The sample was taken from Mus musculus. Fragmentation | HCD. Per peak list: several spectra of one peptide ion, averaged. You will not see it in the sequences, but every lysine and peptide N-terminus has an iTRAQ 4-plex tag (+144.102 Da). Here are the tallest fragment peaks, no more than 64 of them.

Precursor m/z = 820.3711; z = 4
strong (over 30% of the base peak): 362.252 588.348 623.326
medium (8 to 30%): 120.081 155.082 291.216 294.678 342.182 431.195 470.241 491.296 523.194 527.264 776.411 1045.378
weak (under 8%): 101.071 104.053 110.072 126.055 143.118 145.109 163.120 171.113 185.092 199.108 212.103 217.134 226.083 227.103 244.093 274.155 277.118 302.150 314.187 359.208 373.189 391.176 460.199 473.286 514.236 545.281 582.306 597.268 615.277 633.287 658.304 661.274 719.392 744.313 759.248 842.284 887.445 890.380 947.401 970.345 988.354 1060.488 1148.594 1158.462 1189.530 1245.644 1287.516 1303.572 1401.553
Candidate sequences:
1) MDS[Phospho]SNTQGIENPGFETTPPFQGMPEAK - moderate
2) MDSS[Phospho]NTQGIENPGFETTPPFQGMPEAK - very low
The fragments leave the site open.
Matched peaks, taking the likeliest candidate:
* 291.216 = y1 +K
* 362.252 = y2 +A
* 491.296 = y3 +E
* 588.348 = y4 +P
* 294.678 = y4++
* 719.392 = y5 +M
* 776.411 = y6 +G
* 1148.594 = y9 +PFQ
* 1245.644 = y10 +P
* 623.326 = y10++
* 391.176 = b2 +MD
* 759.248 = b5 +S[Phospho]SN
* 988.354 = b7 +TQ
* 1045.378 = b8 +G
* 1158.462 = b9 +I
* 1287.516 = b10 +E
* 1401.553 = b11 +N
* 473.286 = y3-H2O
* 887.445 = y7-NH3
* 460.199 = b3-H3PO4
* 661.274 = b5-H3PO4
* 842.284 = b6-H2O
* 890.380 = b7-H3PO4
* 970.345 = b7-H2O
* 947.401 = b8-H3PO4
* 1060.488 = b9-H3PO4
* 1189.530 = b10-H3PO4
* 1303.572 = b11-H3PO4
* 143.118 = int(GI-CO)
* 155.082 = int(PG)
* 171.113 = int(GI)
* 199.108 = int(TP)
* 212.103 = int(NP)
* 226.083 = int(EN-H2O)
* 227.103 = int(PE)
* 244.093 = int(EN)
* 277.118 = int(FE)
* 302.150 = int(PGF)
* 342.182 = int(PPF)
* 373.189 = int(PFQ)
* 431.195 = int(SNTQ)
* 470.241 = int(PPFQ)
* 527.264 = int(PPFQG)
* 633.287 = int(PGFETT)
* 658.304 = int(PPFQGM)
* 101.071 = imm Q
* 104.053 = imm M
* 120.081 = imm F
* 145.109 = whole tag